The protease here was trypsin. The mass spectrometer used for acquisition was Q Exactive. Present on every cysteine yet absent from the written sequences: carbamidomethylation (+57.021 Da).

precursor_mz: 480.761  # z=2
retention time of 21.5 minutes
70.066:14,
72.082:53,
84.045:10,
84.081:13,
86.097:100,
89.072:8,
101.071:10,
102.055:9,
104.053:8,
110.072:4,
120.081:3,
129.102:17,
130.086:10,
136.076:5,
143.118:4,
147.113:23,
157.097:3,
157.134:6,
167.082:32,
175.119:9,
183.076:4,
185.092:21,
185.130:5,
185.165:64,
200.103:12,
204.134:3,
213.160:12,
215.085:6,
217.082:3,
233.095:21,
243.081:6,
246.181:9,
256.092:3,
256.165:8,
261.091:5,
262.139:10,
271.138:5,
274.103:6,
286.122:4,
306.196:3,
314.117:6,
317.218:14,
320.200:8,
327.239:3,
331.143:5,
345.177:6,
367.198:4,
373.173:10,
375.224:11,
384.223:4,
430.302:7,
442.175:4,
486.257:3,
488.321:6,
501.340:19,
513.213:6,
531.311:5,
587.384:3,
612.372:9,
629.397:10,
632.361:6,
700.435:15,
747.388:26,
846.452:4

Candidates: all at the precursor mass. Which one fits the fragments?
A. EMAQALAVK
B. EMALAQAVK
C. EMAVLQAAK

EMAQALAVK (A). For the b and y ions, the match counts are 8 for A, 6 for B and 4 for C.

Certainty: secure
Ions assigned: y1 at 147.113, y2 at 246.181, y3 at 317.218, y4 at 430.302, y5 at 501.340, y6 at 629.397, y7 at 700.435, b2 at 261.091, y1-H2O at 129.102, y1-NH3 at 130.086, y6-NH3 at 612.372, b2-H2O at 243.081, b3-H2O at 314.117, b4-H2O at 442.175, b5-H2O at 513.213, a1 at 102.055, a2 at 233.095, int AL-CO at 157.134, int AL at 185.130, int AQ at 200.103, int ALA at 256.165, int AQA at 271.138, int MAQ at 331.143, int AQAL at 384.223, V immonium at 72.082, E-H2O immonium at 84.045, K-NH3 immonium at 84.081, L/I immonium at 86.097, Q immonium at 101.071, M immonium at 104.053